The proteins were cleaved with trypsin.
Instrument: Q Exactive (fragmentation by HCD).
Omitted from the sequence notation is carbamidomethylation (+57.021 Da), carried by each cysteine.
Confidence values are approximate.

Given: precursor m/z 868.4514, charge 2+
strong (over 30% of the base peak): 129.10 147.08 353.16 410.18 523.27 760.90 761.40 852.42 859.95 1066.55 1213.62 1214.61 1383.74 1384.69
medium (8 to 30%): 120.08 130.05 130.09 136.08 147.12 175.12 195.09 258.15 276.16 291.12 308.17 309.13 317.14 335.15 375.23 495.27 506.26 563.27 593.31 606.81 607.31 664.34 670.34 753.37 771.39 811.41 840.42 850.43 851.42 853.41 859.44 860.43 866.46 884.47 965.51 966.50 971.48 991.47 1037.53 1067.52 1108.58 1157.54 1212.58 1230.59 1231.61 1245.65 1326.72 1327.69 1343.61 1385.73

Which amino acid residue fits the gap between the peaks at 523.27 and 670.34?
Gap 147.07: phenylalanine (F), residue mass 147.07.

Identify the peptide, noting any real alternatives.
* NTHGIFTISTASMVEK (confidence 0.99)

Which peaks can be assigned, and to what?
imm(F) (120.08), y1-H2O (129.10), y1-NH3 (130.09), y1 (147.12), internal-HG (195.09), y2-H2O (258.15), y2 (276.16), internal-HGI (308.17), b3-H2O (335.15), b3 (353.16), y3 (375.23), b4 (410.18), a5 (495.27), y4 (506.26), b5 (523.27), y5 (593.31), b12-H2O 2+ (606.81), y11 2+ (607.31), y6 (664.34), b6 (670.34), b7-H2O (753.37), y14 2+ (760.90), b7 (771.39), y15 2+ (811.41), y8 (852.42), precursor-H2O 2+ (859.44), precursor-NH3 2+ (859.95), b8-H2O (866.46), b8 (884.47), y9 (965.51), b9 (971.48), y10 (1066.55), b12-H2O (1212.58), y11 (1213.62), y12 (1326.72), y13 (1383.74)

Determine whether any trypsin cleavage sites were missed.
Zero.

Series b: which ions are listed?
b3, b4, b5, b6, b7, b8 and b9.

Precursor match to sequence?
The expected m/z is 868.4378, making the error +15.6 ppm.

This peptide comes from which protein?
Heat shock protein 105 kDa (HSPH1, Q92598), residues 485 to 500.